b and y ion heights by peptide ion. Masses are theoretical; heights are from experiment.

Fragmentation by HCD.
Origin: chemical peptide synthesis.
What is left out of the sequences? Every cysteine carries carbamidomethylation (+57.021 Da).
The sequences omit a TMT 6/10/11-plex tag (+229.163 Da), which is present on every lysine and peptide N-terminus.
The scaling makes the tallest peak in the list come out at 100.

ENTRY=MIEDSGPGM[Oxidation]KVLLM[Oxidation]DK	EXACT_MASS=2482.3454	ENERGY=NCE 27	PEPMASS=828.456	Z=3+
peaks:
(361.211,25) b1
(376.276,100) y1
(718.364,75) b4
(810.430,50) b11^2
(883.501,50) y12^2

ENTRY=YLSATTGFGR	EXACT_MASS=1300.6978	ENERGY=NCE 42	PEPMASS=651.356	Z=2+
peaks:
(175.119,90) y1
(232.140,14) y2
(379.209,13) y3
(393.234,100) b1
(436.230,25) y4
(506.318,54) b2
(537.278,30) y5
(593.350,76) b3
(638.326,16) y6
(664.387,58) b4
(709.363,18) y7
(765.434,35) b5
(796.395,42) y8
(866.482,15) b6
(909.479,49) y9
(923.504,25) b7

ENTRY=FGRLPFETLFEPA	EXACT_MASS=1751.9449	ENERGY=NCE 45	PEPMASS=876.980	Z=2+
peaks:
(187.108,100) y2
(377.239,15) b1
(434.260,8) b2
(474.287,6) b6^2
(538.808,33) b7^2
(589.332,18) b8^2
(590.361,21) b3
(645.874,4) b9^2
(703.445,4) b4
(947.566,3) b6
(1076.609,8) b7
(1177.657,5) b8

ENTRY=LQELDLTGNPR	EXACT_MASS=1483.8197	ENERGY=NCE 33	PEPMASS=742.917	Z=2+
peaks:
(175.119,9) y1
(272.172,27) y2
(343.254,47) b1
(386.215,4) y3
(443.236,10) y4
(471.313,24) b2
(544.284,7) y5
(600.355,33) b3
(657.368,100) y6
(713.440,16) b4
(772.395,16) y7
(828.466,84) b5
(885.479,24) y8
(941.551,19) b6
(1014.521,17) y9
(1042.598,11) b7
(1099.620,10) b8
(1142.580,34) y10
(1213.663,26) b9

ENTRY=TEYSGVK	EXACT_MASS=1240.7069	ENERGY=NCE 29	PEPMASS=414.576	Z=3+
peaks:
(238.176,3) y2^2
(376.276,100) y1
(475.344,36) y2
(532.366,48) y3
(619.398,42) y4
(623.324,10) b3
(767.377,5) b5

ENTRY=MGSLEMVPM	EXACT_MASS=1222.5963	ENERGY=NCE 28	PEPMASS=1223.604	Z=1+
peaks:
(247.111,2) y2
(361.211,3) b1
(418.232,1) b2
(505.264,4) b3
(618.348,7) b4
(747.391,34) b5
(977.500,100) b7
(1074.552,2) b8

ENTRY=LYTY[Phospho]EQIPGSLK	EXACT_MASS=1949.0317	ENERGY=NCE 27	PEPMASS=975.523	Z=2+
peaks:
(343.254,18) b1
(376.276,19) y1
(489.360,6) y2
(506.318,14) b2
(576.392,3) y3
(607.365,5) b3
(633.413,3) y4
(730.466,100) y5
(843.550,7) y6
(850.395,3) b4
(971.609,6) y7
(979.438,7) b5
(1100.651,4) y8
(1107.496,15) b6
(1220.580,53) b7
(1343.681,3) y9
(1444.729,6) y10
(1574.771,2) b11
(1607.792,8) y11

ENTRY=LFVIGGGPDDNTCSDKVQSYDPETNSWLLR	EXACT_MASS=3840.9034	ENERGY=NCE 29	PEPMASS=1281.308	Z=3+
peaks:
(175.119,8) y1
(343.254,17) b1
(490.323,17) b2
(589.391,17) b3
(702.475,17) b4
(1033.049,25) y15^2
(1085.619,8) b9
(1115.584,100) y9
(1117.580,8) b17^2
(1181.609,8) b18^2
(1200.646,17) b10
(1321.640,17) y20^2
(1364.170,75) b21^2
(1570.725,17) y26^2
(1777.826,8) b15

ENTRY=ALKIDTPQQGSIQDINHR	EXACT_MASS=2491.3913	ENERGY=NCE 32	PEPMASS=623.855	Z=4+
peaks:
(175.119,7) y1
(270.156,2) y4^2
(301.207,1) b1
(312.178,4) y2
(327.670,2) y5^2
(386.278,6) b3^2
(391.699,5) y6^2
(414.291,1) b2
(426.221,9) y3
(442.820,7) b4^2
(448.241,4) y7^2
(491.757,3) y8^2
(500.334,51) b5^2
(520.268,3) y9^2
(539.305,14) y4
(550.858,100) b6^2
(599.384,2) b7^2
(654.332,25) y5
(663.413,53) b8^2
(696.853,2) y12^2
(727.443,12) b9^2
(755.953,14) b10^2
(773.434,2) b17^3
(782.390,42) y6
(799.469,23) b11^2
(856.011,3) b12^2
(895.474,11) y7
(977.554,3) b14^2
(982.506,7) y8
(999.660,3) b5
(1039.528,16) y9
(1100.708,2) b6
(1167.587,5) y10

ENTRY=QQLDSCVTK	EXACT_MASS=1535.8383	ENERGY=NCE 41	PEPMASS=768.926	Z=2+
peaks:
(358.229,100) b1
(376.276,57) y1
(477.323,56) y2
(486.287,80) b2
(576.392,22) y3
(599.371,27) b3
(714.398,81) b4
(736.422,17) y4
(801.430,19) b5
(823.455,52) y5
(938.481,19) y6
(961.461,30) b6
(1051.566,13) y7
(1060.529,8) b7
(1161.577,7) b8
(1179.624,13) y8

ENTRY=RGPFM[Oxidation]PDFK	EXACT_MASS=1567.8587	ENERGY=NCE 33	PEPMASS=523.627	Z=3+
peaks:
(193.639,5) b1^2
(222.150,16) b2^2
(344.211,42) b4^2
(368.216,100) y4^2
(376.276,42) y1
(386.271,5) b1
(417.728,95) b5^2
(441.733,11) y5^2
(523.344,89) y2
(523.768,79) b7^2
(638.371,26) y3
(687.414,5) b4
(735.424,68) y4

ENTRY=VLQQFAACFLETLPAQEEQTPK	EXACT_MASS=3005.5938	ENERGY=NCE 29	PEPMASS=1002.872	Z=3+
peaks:
(329.239,2) b1
(376.276,8) y1
(442.323,2) b2
(473.328,63) y2
(544.793,2) y7^2
(570.381,5) b3
(628.838,19) y9^2
(698.440,10) b4
(702.435,9) y4
(831.477,11) y5
(845.508,13) b5
(916.545,20) b6
(960.520,11) y6
(987.582,31) b7
(1088.578,5) y7
(1147.613,26) b8
(1159.616,5) y8
(1256.668,100) y9
(1294.682,21) b9
(1369.752,5) y10
(1407.766,8) b10
(1470.800,4) y11
(1536.808,7) b11
(1599.843,2) y12
(1637.856,7) b12
(1750.940,5) b13